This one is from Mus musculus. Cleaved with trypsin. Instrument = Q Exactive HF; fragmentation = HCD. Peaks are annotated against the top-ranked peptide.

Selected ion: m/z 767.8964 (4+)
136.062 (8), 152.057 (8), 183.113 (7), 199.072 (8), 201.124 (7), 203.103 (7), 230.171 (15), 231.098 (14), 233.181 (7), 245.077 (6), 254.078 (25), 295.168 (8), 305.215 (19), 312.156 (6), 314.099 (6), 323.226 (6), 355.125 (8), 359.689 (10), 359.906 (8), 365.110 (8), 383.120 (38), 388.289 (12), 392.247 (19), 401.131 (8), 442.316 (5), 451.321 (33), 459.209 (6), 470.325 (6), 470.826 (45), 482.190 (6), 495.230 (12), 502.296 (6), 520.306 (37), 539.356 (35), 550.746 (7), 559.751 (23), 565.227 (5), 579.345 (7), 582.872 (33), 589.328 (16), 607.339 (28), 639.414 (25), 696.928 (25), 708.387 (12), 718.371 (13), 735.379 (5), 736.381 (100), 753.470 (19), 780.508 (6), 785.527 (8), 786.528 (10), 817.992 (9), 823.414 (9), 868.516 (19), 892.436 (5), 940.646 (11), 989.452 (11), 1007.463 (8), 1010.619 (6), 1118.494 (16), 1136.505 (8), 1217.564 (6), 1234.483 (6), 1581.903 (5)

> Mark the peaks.
| m/z | ion |
|---|---|
| 183.113 | int. VT-H2O |
| 201.124 | int. VT |
| 203.103 | int. TE-CO |
| 231.098 | int. TE |
| 245.077 | int. DE |
| 305.215 | cleaved tag |
| 359.906 | y4³⁺ |
| 392.247 | b1 |
| 442.316 | y2²⁺ |
| 451.321 | y1 |
| 459.209 | int. EVTE |
| 470.826 | y3²⁺ |
| 502.296 | b2-H2O |
| 520.306 | b2 |
| 539.356 | y4²⁺ |
| 579.345 | y10³⁺ |
| 582.872 | y5²⁺ |
| 589.328 | b3-H2O |
| 607.339 | b3 |
| 639.414 | y6²⁺ |
| 696.928 | y7²⁺ |
| 708.387 | a4 |
| 718.371 | b4-H2O |
| 736.381 | b4 |
| 753.470 | y8²⁺ |
| 817.992 | y9²⁺ |
| 823.414 | b5 |
| 868.516 | y10²⁺ |
| 892.436 | b6-H3PO4 |
| 940.646 | y3 |
| 1007.463 | b7-H3PO4 |
| 1136.505 | b8-H3PO4 |
| 1234.483 | b8 |

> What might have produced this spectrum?
[+304.2071]-SQSESS[+79.9663]DEVTELDLSHGK[+304.2071]K[+304.2071], probable

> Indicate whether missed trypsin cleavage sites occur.
1, located after K18.

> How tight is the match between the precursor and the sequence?
Against the calculated m/z of 767.8956, the error is +1.1 ppm.